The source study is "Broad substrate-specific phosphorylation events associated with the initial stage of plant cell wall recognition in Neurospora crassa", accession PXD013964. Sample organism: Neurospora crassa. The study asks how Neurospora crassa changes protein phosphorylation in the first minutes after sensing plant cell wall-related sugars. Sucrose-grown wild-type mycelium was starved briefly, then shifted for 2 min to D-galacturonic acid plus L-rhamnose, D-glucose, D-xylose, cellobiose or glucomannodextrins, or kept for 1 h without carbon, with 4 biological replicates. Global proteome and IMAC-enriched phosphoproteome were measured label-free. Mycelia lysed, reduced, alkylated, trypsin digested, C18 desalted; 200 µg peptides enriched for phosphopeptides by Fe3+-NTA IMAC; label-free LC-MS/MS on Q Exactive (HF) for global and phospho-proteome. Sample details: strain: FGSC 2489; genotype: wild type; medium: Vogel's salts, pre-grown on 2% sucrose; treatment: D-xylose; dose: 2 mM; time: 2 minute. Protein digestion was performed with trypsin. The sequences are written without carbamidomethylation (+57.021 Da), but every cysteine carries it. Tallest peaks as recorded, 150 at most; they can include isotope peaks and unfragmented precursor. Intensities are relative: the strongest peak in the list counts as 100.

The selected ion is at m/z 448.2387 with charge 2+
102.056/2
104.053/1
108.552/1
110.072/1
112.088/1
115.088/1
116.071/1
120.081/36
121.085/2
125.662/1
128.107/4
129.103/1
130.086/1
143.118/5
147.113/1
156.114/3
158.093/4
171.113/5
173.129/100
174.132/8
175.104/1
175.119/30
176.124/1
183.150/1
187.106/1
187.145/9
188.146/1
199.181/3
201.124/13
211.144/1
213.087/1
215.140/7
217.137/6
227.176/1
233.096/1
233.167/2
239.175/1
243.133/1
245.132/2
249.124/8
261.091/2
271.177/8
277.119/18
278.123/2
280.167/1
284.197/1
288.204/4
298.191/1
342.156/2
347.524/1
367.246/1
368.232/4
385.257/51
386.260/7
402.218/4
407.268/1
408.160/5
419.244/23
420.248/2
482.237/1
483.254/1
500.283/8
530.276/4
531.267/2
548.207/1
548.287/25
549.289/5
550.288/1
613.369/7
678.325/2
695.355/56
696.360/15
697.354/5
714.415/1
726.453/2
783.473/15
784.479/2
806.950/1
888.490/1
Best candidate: SLFEMIR
Conf.: secure, 99%
Alternatives: none
Modified residues: none
Intensity explained: 70%
Cleavages seen: 5 of 6
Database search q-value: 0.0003
Organism: Neurospora crassa
Order not shown by the fragments: S1-L2
Fragment assignments:
- imm E, 102.056
- imm M, 104.053
- imm R-NH3, 112.088
- imm F, 120.081
- imm F 13C, 121.085
- y1-NH3, 158.093
- a2, 173.129
- a2 13C, 174.132
- y1, 175.119
- y1 13C, 176.124
- b2, 201.124
- MI-CO internal, 217.137
- EM-CO internal, 233.096
- MI internal, 245.132
- FE-CO internal, 249.124
- EM internal, 261.091
- y2-NH3, 271.177
- FE internal, 277.119
- FE internal 13C, 278.123
- y2, 288.204
- y3-NH3, 402.218
- FEM internal, 408.160
- y3, 419.244
- y3 13C, 420.248
- y4-H2O, 530.276
- y4, 548.287
- y4 13C, 549.289
- y4 13C2, 550.288
- y5-NH3, 678.325
- y5, 695.355
- y5 13C, 696.360